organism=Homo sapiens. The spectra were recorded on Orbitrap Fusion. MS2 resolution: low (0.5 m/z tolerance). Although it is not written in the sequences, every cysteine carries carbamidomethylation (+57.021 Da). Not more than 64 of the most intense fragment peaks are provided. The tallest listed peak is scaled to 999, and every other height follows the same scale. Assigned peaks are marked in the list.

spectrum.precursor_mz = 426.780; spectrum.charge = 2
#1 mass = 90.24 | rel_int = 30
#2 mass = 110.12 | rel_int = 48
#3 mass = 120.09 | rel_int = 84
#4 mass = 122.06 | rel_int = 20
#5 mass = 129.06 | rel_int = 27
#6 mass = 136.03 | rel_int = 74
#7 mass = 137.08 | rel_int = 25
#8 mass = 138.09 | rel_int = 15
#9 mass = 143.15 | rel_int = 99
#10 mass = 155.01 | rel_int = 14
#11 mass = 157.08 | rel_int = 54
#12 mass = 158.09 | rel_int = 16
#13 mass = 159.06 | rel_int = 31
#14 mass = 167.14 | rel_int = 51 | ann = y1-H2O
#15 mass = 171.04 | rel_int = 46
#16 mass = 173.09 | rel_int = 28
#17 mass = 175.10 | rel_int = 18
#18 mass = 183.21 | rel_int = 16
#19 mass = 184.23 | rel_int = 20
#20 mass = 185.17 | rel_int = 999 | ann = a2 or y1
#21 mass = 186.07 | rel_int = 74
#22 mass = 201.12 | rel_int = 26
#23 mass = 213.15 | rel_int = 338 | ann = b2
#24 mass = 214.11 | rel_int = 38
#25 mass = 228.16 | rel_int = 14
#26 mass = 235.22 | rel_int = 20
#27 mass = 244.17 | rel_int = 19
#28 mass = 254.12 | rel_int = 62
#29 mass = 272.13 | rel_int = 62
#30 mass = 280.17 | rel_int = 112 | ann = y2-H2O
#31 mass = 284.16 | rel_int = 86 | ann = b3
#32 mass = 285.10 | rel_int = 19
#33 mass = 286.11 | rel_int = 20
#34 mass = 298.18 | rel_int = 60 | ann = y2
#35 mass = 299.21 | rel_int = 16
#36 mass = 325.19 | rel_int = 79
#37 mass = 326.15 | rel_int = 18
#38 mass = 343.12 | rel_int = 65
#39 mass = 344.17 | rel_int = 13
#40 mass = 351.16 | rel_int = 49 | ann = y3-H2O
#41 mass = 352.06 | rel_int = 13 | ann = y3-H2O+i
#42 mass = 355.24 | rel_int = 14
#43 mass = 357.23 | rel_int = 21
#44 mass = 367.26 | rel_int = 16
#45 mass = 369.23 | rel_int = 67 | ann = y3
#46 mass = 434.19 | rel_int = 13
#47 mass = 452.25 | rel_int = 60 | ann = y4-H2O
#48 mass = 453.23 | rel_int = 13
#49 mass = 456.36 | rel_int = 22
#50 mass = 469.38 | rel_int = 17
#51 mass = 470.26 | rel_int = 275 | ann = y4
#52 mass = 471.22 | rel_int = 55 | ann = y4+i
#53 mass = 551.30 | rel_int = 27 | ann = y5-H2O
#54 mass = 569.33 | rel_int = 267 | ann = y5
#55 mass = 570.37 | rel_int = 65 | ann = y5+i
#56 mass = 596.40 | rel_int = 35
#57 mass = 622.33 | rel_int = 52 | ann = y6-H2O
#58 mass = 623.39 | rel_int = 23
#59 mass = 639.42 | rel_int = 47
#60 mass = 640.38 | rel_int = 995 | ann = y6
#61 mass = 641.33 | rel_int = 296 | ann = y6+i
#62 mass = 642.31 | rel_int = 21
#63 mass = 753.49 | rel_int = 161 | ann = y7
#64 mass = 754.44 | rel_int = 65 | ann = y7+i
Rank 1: VLAVTAIR(+10) [high]
Modifications: a heavy SILAC label on R8 | Molecular formula: C32[13C]6H71N7[15N]4O10 | Theoretical neutral mass: 851.5468 Da | Intensity explained: 74% | Order taken from the database: I7-R8